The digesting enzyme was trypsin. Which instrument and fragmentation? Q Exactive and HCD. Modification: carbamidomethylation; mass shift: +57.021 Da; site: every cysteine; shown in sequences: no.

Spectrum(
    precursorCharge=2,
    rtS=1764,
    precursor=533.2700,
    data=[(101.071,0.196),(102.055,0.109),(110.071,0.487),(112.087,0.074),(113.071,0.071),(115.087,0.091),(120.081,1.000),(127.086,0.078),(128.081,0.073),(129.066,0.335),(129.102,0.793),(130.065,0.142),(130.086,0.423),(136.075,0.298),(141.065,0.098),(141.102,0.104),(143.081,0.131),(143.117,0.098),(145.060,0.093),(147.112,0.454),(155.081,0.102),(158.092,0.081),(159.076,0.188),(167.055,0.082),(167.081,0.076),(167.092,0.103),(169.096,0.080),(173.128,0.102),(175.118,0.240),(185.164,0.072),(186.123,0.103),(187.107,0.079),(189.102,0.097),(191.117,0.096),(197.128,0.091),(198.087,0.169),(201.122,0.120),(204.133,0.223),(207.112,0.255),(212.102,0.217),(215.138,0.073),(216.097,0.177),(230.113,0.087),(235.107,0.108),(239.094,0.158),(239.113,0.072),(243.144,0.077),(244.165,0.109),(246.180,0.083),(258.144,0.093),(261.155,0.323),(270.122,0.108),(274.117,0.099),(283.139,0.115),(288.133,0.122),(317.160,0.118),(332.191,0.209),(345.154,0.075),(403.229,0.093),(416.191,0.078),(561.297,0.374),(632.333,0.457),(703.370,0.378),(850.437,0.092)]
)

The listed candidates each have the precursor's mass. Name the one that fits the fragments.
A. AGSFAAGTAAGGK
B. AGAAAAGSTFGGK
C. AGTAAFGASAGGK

Answer: A

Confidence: 99%
Annotation: 120.081 (Imm-F) | 129.102 (y1-H2O) | 632.333 (y8) | 147.112 (y1) | 130.086 (y1-NH3) | 703.370 (y9) | 561.297 (y7) | 129.066 (b2) | 261.155 (y3) | 207.112 (SF-CO internal) | 204.133 (y2) | 212.102 (AGT-H2O internal) | 332.191 (y4) | 101.071 (a2) | 159.076 (GT internal) | 216.097 (b3) | 198.087 (b3-H2O) | 143.081 (AA internal) | 235.107 (SF internal) | 186.123 (y2-H2O) | 141.065 (GT-H2O internal) | 145.060 (GS internal) | 403.229 (y5) | 850.437 (y10) | 115.087 (AA-CO internal) | 230.113 (AGT internal) | 187.107 (y2-NH3) | 416.191 (b5-H2O) | 243.144 (y3-H2O) | 345.154 (b4-H2O)